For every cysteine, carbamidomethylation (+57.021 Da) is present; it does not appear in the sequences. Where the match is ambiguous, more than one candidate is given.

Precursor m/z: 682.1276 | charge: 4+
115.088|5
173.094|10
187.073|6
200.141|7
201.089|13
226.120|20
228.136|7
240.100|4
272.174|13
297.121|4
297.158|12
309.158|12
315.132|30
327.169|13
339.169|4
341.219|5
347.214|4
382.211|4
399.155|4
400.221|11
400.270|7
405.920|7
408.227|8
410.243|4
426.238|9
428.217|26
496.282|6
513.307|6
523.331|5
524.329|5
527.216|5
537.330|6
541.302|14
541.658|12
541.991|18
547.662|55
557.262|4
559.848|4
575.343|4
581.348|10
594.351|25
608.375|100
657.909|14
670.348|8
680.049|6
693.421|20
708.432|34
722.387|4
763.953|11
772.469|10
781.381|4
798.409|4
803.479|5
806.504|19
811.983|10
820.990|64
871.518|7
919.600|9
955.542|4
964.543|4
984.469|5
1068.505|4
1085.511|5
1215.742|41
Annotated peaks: a2 at 173.094, int. GE at 187.073, int. NL-CO at 200.141, b2 at 201.089, int. PQ at 226.120, int. NL at 228.136, y2 at 272.174, b3-H2O at 297.121, int. PAQ at 297.158, int. TPQ-H2O at 309.158, b3 at 315.132, int. TPQ at 327.169, int. NLL at 341.219, y6 2+ at 347.214, a4 at 400.221, y3 at 400.270, y11 3+ at 405.920, int. PAQI at 410.243, int. PQTV at 426.238, b4 at 428.217, a5 at 513.307, int. PAQIL at 523.331, y9 2+ at 524.329, y4 at 537.330, b5 at 541.302, y15 3+ at 547.662, y10 2+ at 559.848, y16 3+ at 581.348, y5 at 594.351, y11 2+ at 608.375, y12 2+ at 657.909, b6 at 670.348, y6 at 693.421, y13 2+ at 708.432, y14-NH3 2+ at 763.953, y14 2+ at 772.469, b7-NH3 at 781.381, b7 at 798.409, y7 at 806.504, y15-H2O 2+ at 811.983, y15 2+ at 820.990, y16 2+ at 871.518, y18-H2O 2+ at 955.542, y18 2+ at 964.543, b9 at 984.469, b10 at 1085.511, y11 at 1215.742
Matches:
  AENLLEQGETPQTVPAQILVGHKPR (99%)
Mods: none; Elemental formula: C119H197N35O38; Theoretical neutral mass: 2724.4559 Da; Precursor mass error: +9.3 ppm; Backbone bonds with an ion: 20 of 24; Protein match: Protein tyrosine phosphatase domain-containing protein 1 (PTPDC1, A2A3K4); Species: Homo sapiens; Neutral mass: 2724.481 Da; Residues whose order the peaks leave open: A1-E2, G8-E9, Q17-I18, P24-R25

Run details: The analysed material came from Homo sapiens. Digestion enzyme: trypsin. Peptides were fragmented with HCD.